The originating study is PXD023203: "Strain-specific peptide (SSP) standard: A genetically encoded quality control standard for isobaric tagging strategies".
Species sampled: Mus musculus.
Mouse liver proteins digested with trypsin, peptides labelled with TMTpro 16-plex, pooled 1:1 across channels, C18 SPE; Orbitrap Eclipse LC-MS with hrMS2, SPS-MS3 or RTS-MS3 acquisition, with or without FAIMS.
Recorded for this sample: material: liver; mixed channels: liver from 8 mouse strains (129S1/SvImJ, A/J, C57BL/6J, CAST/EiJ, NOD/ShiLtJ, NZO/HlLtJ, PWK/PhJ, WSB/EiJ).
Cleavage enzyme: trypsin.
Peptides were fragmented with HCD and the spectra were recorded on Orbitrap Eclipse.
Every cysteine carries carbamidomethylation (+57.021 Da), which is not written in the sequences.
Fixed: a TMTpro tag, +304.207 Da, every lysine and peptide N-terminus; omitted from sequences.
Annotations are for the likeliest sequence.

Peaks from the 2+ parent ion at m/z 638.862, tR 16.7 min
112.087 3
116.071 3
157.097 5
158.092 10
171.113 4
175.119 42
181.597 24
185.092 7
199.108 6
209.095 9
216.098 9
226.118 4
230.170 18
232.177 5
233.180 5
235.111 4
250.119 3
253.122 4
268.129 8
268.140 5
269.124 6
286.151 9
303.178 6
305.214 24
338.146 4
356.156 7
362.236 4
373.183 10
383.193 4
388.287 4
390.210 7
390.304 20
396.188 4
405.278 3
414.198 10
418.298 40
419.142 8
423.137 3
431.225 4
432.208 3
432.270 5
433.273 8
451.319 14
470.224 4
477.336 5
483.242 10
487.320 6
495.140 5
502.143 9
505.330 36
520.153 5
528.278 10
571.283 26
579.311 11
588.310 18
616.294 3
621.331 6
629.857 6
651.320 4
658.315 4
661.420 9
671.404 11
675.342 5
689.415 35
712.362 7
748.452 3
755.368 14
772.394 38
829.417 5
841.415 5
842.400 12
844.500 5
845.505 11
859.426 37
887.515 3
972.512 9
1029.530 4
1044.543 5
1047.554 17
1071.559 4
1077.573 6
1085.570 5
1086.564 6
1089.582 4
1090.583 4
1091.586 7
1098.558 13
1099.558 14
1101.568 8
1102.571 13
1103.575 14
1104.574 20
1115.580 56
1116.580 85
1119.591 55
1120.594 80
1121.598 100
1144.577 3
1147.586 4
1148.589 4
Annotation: 175.119: y1 +R | 303.178: y2 +Q | 390.210: y3 +S | 588.310: y5 +PT | 675.342: y6 +S | 772.394: y7 +P | 859.426: y8 +S | 418.298: b1 +L | 505.330: b2 +S | 689.415: b4 +PS | 887.515: b6 +PT | 158.092: y1-NH3 | 286.151: y2-NH3 | 373.183: y3-NH3 | 571.283: y5-NH3 | 658.315: y6-NH3 | 755.368: y7-NH3 | 841.415: y8-H2O | 842.400: y8-NH3 | 487.320: b2-H2O | 671.404: b4-H2O | 1085.570: b8-NH3 | 390.304: a1 | 477.336: a2 | 661.420: a4 | 629.857: precursor-H2O 2+ | 383.193: int. PSPT | 414.198: int. PTSQ | 470.224: int. PSPTS | 112.087: Imm-R-NH3 | 305.214: cleaved tag | 1086.564: b8-NH3 iso1
Peptide: LSPSPTSQR, probability 99%
Modifications: only the fixed ones
Formula: C48[13C]7H94N14[15N]2O18
Theoretical neutral mass: 1275.7108 Da
Share of listed intensity explained: 36%
Cleavages seen: 7 of 8
Protein: Prelamin-A/C (Lmna, P48678)
Measured neutral mass: 1275.709 Da
Order taken from the database: P5-T6